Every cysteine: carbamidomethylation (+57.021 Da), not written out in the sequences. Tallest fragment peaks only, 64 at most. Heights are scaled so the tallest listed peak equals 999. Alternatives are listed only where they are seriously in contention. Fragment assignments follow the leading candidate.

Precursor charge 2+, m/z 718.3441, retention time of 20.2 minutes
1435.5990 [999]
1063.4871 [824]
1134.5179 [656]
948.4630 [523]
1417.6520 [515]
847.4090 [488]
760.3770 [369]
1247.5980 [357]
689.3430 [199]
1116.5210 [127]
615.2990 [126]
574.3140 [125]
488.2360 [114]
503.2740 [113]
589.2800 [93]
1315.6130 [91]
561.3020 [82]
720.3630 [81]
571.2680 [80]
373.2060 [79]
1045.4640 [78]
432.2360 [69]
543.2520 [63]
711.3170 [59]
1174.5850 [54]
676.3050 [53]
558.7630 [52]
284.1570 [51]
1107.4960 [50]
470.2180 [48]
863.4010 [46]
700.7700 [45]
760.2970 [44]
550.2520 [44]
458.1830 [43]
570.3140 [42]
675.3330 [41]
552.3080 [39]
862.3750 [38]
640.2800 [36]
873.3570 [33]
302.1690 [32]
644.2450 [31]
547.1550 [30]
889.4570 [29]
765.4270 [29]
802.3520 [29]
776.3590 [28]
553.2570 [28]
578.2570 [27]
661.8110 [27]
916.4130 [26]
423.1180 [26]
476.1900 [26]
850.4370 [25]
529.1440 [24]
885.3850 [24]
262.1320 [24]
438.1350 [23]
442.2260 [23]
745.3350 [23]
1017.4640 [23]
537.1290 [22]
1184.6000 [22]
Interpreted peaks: 432.2360 (y4), 503.2740 (y5), 574.3140 (y6), 689.3430 (y7), 760.3770 (y8), 847.4090 (y9), 948.4630 (y10), 1063.4871 (y11), 1134.5179 (y12), 1247.5980 (y13), 302.1690 (b3), 373.2060 (b4), 488.2360 (b5), 589.2800 (b6), 676.3050 (b7), 862.3750 (b9), 1045.4640 (y11-H2O), 1116.5210 (y12-H2O), 558.7630 (y12-H2O++), 615.2990 (y13-H2O++), 284.1570 (b3-H2O), 470.2180 (b5-H2O), 571.2680 (b6-H2O)
Best match: STLADTSADAAGLDK (very high, 99%)
Formula: C58H98N16O26
Monoisotopic mass: 1434.6838 Da
Mass error: -7.1 ppm
Share of listed intensity explained: 61%
Backbone bonds with an ion: 10 of 14
Measured neutral mass: 1434.674 Da
Order taken from the database: S1-T2, G12-K15

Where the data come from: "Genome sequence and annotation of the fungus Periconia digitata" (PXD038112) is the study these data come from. Taxon: Periconia digitata. Peptides were generated by digestion with trypsin. Note that the instrument was timsTOF Pro.